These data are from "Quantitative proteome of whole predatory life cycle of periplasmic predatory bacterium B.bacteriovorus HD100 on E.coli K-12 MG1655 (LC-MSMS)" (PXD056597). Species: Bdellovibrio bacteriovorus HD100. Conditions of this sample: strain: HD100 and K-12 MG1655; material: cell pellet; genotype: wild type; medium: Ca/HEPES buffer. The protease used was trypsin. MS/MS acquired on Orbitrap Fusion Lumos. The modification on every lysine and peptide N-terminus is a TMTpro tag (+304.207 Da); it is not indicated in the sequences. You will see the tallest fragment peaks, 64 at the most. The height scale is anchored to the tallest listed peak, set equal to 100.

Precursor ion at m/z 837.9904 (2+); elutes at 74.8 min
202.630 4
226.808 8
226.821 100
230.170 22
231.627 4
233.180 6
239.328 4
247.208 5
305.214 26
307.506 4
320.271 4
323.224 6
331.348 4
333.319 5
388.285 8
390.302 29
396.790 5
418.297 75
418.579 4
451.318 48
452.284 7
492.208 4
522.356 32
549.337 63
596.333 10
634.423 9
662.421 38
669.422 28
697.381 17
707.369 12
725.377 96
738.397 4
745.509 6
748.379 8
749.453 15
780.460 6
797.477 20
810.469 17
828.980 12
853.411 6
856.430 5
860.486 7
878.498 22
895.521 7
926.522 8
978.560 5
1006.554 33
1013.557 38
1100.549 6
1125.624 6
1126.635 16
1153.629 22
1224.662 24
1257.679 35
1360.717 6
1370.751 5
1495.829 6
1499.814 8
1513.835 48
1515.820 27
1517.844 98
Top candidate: IMISEQFAK
Assignment confidence: 99%
Competing matches: none in contention
Mods: only the fixed ones | Theoretical neutral mass: 1673.9672 Da | Precursor mass error: -0.5 ppm | Taxon: Bdellovibrio bacteriovorus | Neutral mass: 1673.966 Da | Order taken from the database: none
Peaks accounted for:
418.30,b1+
549.34,b2+
451.32,y1+
1013.56,y6+
662.42,b3+
1257.68,y8+
1006.55,b6+
522.36,y2+
390.30,a1+
669.42,y3+
305.21,whole tag
1224.66,b8+
1153.63,b7+
878.50,b5+
797.48,y4+
1126.64,y7+
749.45,b4+
828.98,precursor-H2O++
634.42,a3+
926.52,y5+
860.49,b5-H2O+
1125.62,a7+
780.46,y4-NH3+
978.56,a6+
492.21,SEQF internal